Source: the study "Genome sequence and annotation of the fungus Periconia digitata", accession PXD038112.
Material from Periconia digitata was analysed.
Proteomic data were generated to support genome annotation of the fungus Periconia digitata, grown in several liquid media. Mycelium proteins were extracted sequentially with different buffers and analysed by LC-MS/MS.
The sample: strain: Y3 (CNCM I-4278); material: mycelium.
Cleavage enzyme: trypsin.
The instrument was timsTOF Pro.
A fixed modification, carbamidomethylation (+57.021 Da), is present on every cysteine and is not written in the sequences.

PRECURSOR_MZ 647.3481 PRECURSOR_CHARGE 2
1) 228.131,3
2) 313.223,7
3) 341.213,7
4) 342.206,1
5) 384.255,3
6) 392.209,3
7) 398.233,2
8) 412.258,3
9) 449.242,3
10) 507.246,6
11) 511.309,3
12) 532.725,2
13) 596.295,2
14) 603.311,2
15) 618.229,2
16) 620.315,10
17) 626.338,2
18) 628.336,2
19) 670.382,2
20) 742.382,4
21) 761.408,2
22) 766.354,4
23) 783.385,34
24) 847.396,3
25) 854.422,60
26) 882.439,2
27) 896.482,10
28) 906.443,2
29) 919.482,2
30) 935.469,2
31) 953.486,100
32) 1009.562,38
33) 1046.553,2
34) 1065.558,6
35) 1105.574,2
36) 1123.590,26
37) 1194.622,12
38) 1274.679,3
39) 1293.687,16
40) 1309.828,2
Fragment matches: 953.486 -> y9, 854.422 -> y8, 783.385 -> y7, 1123.590 -> y11, 1293.687 -> parent, 1194.622 -> y12, 620.315 -> y6, 341.213 -> b4, 766.354 -> y7-NH3, 511.309 -> b6, 392.209 -> y4, 228.131 -> b3, 935.469 -> y9-H2O, 1105.574 -> y11-H2O
Peptide matches:
1. VAGIVAYDLGTSK, 0.99
Modifications: none; Precursor mass error: -12.3 ppm; Intensity explained: 71%; Bond coverage: 8 of 12; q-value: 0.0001; Taxon: Periconia digitata; Observed mass: 1292.682 Da; Order taken from the database: D8-L9, G10-K13